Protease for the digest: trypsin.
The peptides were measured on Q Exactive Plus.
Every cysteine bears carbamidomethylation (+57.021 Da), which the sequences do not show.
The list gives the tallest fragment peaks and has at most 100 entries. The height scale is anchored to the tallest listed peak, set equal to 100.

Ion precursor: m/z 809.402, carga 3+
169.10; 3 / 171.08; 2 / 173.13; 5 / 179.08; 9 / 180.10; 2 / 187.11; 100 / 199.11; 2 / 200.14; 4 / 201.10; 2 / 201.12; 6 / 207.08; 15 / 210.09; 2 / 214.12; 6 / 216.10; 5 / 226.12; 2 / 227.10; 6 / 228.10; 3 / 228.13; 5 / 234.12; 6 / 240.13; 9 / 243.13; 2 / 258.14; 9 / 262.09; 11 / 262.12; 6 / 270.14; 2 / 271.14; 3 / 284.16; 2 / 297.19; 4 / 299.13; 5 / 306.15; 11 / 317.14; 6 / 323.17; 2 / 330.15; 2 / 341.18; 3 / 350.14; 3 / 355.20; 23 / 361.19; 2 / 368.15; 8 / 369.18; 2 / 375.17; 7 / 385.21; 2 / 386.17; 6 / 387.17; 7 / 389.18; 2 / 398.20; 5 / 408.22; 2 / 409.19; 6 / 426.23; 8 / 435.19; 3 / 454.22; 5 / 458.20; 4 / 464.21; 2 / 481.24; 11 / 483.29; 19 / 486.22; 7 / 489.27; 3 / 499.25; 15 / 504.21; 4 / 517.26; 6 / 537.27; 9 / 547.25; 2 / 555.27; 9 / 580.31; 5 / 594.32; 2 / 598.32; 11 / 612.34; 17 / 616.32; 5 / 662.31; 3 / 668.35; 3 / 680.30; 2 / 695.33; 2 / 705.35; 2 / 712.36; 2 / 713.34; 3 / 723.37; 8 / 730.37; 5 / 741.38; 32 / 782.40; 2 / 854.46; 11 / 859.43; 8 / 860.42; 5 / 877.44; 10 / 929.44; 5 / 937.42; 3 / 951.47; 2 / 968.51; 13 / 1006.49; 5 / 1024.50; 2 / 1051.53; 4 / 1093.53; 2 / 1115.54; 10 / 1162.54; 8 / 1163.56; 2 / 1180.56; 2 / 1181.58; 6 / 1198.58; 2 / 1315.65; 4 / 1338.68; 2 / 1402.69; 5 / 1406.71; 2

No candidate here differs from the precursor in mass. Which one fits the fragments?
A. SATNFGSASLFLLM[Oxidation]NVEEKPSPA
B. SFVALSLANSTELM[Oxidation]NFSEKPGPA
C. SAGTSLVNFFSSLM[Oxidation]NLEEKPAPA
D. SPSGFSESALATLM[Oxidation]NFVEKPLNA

C. Matched b and y ions: 1 for A, 4 for B, 19 for C and 0 for D.

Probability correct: 0.99
Interpreted peaks:
y2-H2O: 169.10
int. SL-CO: 173.13
y2: 187.11
int. NL-CO: 200.14
int. SL: 201.12
int. VN: 214.12
b3: 216.10
int. NL: 228.13
int. NF-CO: 234.12
y3-H2O: 240.13
int. LE: 243.13
y3: 258.14
int. M[Oxidation]N: 262.09
int. NF: 262.12
int. KPA: 297.19
b4-H2O: 299.13
b4: 317.14
y4: 355.20
int. VNF: 361.19
int. LM[Oxidation]N: 375.17
b5-H2O: 386.17
int. NFF: 409.19
int. EKPA: 426.23
int. SSLM[Oxidation]: 435.19
y5: 483.29
int. NLEE: 486.22
a6: 489.27
b6-H2O: 499.25
int. M[Oxidation]NLE: 504.21
b6: 517.26
y6-H2O: 594.32
b7-H2O: 598.32
y6: 612.34
b7: 616.32
b8-H2O: 712.36
b8-NH3: 713.34
y7-H2O: 723.37
b8: 730.37
y7: 741.38
y8: 854.46
b9-H2O: 859.43
b9: 877.44
y9-NH3: 951.47
y9: 968.51
b10-H2O: 1006.49
b10: 1024.50
b11-H2O: 1093.53
y10: 1115.54
b12-H2O: 1180.56
b12: 1198.58
y12: 1315.65
y13-CH4SO: 1338.68
y13: 1402.69